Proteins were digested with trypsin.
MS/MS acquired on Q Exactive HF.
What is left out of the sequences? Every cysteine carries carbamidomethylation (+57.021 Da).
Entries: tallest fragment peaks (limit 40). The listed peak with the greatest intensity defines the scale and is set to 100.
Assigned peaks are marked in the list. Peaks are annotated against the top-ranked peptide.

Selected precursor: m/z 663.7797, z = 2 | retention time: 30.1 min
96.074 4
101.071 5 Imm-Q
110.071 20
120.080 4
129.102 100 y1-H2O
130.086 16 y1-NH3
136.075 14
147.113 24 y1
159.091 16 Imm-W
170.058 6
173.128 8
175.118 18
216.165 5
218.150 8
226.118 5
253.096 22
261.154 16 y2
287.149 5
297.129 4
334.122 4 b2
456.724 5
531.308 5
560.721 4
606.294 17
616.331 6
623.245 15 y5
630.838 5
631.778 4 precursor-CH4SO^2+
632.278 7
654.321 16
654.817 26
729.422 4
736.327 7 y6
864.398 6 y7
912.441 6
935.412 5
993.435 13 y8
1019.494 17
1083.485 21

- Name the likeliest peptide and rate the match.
  WM[Oxidation]EQISCDNK
Match probability: 99%

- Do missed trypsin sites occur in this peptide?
  No.

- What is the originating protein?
  Uncharacterized protein (100115743, A0A7M7LIW5), residues 350 to 359.

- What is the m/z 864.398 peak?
  mz=864.398; ion=y7; description=the last 7 residues (QISCDNK), charge 1+

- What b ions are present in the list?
  b2.